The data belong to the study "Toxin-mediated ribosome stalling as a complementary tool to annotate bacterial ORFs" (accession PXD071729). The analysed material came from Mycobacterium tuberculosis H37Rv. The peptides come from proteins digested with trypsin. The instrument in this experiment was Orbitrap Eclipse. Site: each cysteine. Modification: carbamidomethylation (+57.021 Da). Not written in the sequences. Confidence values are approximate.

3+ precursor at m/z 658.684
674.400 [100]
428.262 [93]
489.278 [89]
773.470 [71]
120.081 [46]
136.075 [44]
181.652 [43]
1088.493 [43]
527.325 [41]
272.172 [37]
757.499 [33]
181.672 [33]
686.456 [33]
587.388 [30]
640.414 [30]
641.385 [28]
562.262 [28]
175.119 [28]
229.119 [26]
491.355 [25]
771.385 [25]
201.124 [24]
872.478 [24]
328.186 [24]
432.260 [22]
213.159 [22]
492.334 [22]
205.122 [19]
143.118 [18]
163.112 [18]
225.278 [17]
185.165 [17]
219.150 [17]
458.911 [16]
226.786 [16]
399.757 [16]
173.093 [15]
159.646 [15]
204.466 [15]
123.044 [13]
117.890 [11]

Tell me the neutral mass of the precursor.
The calculation (m/z − 1.00728) × 3 returns 1973.030 Da.

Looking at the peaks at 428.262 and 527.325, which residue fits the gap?
Gap 99.063: valine (V), residue mass 99.068.

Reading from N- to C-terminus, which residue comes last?
Arginine (R)

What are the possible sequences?
LVDLSDAGMEGIVFVGVPR (confident, 99%)

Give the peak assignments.
674.40 = y6, 428.26 = y4, 773.47 = y7, 120.08 = imm. F, 1088.49 = b11, 527.33 = y5, 272.17 = y2, 175.12 = y1, 229.12 = internal DL, 771.39 = b8, 201.12 = internal LS, 328.19 = b3, 213.16 = b2, 185.17 = a2

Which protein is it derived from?
Conserved protein (Rv2172c, O53506), residues 101 to 119.

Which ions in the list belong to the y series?
y1, y2, y4, y5, y6 and y7.